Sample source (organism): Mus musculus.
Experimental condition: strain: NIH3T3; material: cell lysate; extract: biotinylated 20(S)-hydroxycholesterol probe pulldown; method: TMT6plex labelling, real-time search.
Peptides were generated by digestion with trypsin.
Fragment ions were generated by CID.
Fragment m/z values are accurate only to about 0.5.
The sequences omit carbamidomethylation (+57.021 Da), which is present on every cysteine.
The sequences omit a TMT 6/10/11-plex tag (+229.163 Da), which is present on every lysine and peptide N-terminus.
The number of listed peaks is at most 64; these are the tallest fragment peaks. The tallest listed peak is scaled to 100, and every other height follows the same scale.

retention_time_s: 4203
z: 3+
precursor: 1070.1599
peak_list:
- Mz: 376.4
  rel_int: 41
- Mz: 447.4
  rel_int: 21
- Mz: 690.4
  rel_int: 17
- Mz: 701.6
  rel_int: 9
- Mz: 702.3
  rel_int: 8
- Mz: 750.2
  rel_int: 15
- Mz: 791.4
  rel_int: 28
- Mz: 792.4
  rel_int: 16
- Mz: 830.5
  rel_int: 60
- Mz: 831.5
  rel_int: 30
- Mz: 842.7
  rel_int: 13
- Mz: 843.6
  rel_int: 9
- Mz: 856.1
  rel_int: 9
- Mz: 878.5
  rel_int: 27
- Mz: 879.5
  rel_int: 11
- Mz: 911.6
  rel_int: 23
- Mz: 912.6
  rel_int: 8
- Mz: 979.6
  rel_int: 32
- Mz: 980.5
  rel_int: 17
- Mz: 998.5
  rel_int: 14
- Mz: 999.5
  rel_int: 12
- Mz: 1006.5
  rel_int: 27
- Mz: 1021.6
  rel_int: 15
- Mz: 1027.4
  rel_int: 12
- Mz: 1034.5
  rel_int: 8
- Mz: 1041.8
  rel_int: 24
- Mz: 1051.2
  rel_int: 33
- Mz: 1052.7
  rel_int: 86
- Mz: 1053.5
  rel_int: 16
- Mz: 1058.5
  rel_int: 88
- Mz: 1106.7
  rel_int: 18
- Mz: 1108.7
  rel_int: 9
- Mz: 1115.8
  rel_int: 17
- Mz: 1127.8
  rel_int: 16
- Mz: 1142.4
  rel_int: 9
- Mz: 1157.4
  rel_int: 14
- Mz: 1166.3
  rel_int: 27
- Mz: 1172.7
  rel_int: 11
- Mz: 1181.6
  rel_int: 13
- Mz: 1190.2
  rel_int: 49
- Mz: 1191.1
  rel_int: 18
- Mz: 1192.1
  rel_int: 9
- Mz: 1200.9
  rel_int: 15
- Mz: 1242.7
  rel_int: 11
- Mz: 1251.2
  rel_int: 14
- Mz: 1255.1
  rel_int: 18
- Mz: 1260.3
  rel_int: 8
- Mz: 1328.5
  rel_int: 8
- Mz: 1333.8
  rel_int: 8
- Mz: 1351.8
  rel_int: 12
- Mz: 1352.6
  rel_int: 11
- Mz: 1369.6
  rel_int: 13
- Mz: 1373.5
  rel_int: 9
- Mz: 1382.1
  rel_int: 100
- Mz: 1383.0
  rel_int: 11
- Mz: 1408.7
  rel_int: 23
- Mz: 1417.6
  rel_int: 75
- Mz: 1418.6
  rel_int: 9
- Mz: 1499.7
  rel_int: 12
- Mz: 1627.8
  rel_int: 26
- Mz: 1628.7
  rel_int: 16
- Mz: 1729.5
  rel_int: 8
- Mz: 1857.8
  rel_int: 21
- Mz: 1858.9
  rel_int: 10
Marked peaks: 376.4 = y1+, 447.4 = y2+, 690.4 = y4+, 791.4 = y5+, 878.5 = y6+, 979.6 = y7+, 1108.7 = y8+, 1351.8 = y10+, 1190.2 = y19++, 830.5 = b6+, 998.5 = b8+, 1369.6 = b11+, 750.2 = b12++, 1627.8 = b13+, 1857.8 = b15+, 1051.2 = b17++, 1115.8 = b18++, 1166.3 = b19++, 1260.3 = b21++, 1382.1 = b23++, 1417.6 = b24++, 911.6 = y14-H2O++, 1251.2 = b21-H2O++, 856.1 = y13++ or b14-H2O++, 1041.8 = y16++ or b17-H2O++, 792.4 = y5+ isotope, 831.5 = b6+ isotope, 879.5 = y6+ isotope, 1628.7 = b13+ isotope, 1858.9 = b15+ isotope
Proposed peptide: TSGPEEPAENQEETENEETSTNEAK (confident)
Modifications: only the fixed ones
Chemical formula: C124[13C]8H208N32[15N]2O58
Monoisotopic mass: 3207.4581 Da
Mass error: -0.1 ppm
Intensity explained: 58%
Neutral mass: 3207.458 Da
Residues whose order the peaks leave open: T1-E6, P7-A8, E9-Q11, T14-E15, N16-E17, N22-E23